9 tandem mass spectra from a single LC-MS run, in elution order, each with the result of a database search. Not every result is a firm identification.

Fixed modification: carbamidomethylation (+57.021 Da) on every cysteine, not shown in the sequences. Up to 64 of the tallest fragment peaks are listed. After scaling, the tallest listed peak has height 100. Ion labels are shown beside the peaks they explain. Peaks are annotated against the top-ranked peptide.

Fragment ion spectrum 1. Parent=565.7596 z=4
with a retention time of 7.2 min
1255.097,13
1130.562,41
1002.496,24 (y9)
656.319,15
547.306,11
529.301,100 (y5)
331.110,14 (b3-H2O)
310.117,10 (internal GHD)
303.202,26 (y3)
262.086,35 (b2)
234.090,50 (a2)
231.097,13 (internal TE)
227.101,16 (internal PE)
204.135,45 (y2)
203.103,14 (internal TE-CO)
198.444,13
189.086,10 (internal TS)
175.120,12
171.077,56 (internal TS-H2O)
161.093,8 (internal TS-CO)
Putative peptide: CTSTETNGVNGHDETKPEVGK (strong)

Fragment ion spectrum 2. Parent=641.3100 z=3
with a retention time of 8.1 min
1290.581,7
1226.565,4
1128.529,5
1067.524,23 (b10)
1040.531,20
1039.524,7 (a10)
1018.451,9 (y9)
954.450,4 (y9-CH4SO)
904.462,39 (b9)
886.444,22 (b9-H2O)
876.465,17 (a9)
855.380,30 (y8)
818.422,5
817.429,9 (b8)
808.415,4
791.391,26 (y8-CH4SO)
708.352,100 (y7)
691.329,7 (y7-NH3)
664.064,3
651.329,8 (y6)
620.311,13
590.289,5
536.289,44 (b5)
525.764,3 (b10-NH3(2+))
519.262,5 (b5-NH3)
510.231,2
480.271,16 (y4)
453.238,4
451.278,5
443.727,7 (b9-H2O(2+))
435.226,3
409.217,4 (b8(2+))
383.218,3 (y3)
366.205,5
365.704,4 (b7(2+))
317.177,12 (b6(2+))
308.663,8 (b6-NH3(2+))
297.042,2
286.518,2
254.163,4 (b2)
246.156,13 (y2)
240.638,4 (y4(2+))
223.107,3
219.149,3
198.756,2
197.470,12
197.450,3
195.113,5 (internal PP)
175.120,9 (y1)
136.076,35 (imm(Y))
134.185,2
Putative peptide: RPPQGPPSSYM(ox)GNGPHAR (very strong)

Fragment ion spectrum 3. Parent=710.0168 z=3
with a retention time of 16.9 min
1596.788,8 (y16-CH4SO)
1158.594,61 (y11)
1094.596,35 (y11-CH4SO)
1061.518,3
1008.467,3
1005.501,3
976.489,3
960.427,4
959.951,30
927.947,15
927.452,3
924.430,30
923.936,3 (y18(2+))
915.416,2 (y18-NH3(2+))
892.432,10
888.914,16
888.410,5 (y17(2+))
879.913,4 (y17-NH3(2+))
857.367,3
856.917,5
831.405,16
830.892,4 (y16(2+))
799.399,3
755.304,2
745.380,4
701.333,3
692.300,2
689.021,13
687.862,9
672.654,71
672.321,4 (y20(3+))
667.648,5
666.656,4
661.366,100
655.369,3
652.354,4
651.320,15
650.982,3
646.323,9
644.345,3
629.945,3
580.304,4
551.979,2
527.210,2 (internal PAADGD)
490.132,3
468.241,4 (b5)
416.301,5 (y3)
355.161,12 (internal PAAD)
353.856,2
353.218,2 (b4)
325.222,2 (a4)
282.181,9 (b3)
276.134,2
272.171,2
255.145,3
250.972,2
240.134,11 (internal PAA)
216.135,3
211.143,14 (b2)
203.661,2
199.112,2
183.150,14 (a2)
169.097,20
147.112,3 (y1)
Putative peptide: LPAADGDDSKPGPSAM(ox)GELRK (strong)

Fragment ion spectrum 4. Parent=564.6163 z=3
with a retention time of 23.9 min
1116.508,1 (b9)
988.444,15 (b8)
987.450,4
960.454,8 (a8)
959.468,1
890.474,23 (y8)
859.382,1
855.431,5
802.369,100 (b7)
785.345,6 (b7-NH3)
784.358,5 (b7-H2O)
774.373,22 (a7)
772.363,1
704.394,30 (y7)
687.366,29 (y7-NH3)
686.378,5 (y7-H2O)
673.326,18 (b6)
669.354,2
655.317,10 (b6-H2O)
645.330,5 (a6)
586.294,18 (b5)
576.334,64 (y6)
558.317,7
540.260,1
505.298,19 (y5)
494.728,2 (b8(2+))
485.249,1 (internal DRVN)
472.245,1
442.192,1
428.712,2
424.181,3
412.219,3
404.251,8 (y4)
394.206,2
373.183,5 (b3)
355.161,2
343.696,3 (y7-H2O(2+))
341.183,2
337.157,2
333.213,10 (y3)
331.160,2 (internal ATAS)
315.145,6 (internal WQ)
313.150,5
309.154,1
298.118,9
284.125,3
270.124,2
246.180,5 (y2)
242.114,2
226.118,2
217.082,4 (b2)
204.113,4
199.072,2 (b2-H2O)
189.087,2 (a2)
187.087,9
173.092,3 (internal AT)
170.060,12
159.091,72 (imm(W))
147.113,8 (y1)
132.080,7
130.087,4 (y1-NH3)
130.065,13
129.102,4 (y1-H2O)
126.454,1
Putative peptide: TDRVNSEWQATASVK (very strong)

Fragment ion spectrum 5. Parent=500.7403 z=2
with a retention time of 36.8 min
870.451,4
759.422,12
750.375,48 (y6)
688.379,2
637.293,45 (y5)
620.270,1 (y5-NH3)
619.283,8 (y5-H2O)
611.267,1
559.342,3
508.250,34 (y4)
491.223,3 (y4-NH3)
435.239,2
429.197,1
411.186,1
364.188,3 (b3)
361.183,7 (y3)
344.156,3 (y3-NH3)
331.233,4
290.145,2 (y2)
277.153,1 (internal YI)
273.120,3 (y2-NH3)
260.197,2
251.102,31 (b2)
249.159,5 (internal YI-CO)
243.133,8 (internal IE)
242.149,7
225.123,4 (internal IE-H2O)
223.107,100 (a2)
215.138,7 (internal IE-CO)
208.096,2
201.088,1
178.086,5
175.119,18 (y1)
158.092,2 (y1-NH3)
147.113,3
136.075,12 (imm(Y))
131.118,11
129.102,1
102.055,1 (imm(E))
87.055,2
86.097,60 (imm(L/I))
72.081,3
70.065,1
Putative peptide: SYIEFADR (very strong)

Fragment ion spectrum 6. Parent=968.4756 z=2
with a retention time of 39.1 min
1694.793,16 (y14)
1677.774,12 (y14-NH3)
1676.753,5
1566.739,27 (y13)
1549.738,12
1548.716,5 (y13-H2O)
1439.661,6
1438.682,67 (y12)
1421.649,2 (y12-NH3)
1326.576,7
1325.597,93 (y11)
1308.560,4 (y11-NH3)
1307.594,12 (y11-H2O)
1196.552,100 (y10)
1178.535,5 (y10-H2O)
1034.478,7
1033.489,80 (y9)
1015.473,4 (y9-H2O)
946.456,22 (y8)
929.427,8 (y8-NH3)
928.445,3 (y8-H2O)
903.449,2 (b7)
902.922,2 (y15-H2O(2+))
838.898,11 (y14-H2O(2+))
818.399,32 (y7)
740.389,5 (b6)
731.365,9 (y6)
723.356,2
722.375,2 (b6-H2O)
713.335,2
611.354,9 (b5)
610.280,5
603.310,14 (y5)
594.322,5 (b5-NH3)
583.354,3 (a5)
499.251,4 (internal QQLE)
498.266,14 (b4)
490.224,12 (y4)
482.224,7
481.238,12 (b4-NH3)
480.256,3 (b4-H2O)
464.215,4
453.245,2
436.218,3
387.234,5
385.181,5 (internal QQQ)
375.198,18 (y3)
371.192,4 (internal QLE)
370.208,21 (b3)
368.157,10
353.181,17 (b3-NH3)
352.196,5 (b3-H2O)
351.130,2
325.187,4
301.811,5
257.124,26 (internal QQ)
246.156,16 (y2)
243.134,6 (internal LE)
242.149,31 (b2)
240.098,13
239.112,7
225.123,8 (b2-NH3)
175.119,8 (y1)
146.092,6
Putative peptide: LQQQLEYSQSQLDEAR (very strong)

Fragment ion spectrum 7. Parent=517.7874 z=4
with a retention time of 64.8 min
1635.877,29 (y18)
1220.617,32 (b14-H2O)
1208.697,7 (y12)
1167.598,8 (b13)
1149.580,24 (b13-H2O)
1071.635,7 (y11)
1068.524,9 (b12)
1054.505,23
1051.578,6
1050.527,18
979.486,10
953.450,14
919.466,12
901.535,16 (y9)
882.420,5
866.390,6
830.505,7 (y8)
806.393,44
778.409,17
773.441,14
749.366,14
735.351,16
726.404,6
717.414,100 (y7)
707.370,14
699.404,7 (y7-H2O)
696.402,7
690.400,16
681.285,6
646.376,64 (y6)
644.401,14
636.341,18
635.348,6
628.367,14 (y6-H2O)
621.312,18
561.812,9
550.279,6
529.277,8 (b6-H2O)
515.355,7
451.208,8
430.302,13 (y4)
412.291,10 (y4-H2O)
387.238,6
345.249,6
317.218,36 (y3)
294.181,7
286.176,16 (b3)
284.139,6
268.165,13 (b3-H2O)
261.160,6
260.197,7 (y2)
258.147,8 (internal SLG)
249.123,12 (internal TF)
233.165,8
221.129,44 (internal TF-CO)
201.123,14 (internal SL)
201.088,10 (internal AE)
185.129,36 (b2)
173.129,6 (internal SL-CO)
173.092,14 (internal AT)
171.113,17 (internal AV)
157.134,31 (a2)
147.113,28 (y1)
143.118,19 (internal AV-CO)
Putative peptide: LATFGGAGGQHAVAIAESLGIK (very strong)

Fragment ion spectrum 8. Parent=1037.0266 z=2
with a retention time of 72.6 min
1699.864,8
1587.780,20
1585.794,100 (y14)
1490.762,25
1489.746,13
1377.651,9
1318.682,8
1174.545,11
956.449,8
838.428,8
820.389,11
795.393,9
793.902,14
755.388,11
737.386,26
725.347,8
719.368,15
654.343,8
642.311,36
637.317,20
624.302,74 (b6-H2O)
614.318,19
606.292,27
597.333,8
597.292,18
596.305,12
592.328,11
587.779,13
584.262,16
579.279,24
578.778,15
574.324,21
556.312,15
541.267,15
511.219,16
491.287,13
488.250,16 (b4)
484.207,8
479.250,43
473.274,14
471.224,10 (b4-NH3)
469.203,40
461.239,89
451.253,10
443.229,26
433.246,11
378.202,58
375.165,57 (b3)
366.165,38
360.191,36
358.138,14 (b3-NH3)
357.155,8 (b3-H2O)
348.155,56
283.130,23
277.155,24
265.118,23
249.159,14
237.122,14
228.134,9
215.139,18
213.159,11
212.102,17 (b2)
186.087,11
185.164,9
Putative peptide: NPYLPGNSEVEQIALICR (weak)

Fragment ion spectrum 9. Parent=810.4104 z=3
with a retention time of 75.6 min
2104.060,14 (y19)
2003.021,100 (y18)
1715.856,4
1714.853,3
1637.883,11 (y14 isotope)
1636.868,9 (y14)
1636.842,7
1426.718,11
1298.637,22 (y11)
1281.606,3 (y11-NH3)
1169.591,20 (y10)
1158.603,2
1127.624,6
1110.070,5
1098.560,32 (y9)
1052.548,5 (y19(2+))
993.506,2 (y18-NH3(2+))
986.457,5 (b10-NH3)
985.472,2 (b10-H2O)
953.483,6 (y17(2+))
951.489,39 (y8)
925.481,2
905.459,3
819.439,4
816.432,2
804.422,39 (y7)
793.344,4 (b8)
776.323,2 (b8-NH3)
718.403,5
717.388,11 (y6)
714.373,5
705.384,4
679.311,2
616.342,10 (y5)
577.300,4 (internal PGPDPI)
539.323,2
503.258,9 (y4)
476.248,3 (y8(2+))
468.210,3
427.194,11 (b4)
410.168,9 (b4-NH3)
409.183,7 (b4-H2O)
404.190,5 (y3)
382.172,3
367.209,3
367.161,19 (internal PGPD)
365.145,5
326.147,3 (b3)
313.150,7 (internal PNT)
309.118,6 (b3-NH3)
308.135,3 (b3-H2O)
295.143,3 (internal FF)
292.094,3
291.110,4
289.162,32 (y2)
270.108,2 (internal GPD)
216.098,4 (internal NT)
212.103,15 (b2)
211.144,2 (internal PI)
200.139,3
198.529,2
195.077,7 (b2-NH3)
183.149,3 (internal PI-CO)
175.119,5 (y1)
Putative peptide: NPNTPGPDPIKEAFFSTLVDNR (very strong)

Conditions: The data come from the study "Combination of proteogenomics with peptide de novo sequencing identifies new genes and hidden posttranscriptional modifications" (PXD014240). Organism: Sordaria macrospora. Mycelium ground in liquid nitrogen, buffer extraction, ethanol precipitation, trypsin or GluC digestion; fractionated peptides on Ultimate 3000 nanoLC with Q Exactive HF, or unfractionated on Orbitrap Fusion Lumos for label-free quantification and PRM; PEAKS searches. Proteolytic enzyme: trypsin.